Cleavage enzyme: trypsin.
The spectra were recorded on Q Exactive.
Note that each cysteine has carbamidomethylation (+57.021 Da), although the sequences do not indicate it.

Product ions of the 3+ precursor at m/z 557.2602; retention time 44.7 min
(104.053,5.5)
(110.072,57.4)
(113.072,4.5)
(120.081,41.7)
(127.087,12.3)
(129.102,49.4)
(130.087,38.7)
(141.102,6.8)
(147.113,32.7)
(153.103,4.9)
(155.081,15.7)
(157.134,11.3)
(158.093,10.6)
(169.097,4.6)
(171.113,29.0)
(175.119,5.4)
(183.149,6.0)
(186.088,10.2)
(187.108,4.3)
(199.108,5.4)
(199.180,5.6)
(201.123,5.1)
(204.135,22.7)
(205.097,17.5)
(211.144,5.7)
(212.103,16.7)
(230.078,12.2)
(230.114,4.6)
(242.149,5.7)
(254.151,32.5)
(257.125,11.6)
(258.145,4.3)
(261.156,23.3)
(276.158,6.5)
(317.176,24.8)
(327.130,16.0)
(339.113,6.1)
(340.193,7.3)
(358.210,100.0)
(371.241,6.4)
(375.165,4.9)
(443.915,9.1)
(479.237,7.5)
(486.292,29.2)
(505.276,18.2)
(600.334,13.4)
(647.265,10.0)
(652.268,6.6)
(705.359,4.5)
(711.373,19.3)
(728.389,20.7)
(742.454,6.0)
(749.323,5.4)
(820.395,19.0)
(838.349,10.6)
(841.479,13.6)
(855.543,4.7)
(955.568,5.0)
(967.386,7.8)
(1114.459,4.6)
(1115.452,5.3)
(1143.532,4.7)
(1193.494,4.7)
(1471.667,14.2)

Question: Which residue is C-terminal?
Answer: That is lysine (K).

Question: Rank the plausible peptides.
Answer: {"TPGGDVGEHWEFPGGK": "99%"}

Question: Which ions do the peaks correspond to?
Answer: 358.210 (y4), 110.072 (imm. H), 129.102 (y1-H2O), 120.081 (imm. F), 130.087 (y1-NH3), 147.113 (y1), 171.113 (a2), 261.156 (y3), 204.135 (y2), 820.395 (y7), 505.276 (y5), 212.103 (internal PGG), 327.130 (internal PGGD), 155.081 (internal PG), 1471.667 (y14), 127.087 (internal PG-CO), 230.078 (internal GGD), 479.237 (y8 2+), 199.108 (b2), 1143.532 (y10), 187.108 (y2-NH3)

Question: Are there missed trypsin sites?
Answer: No site was missed.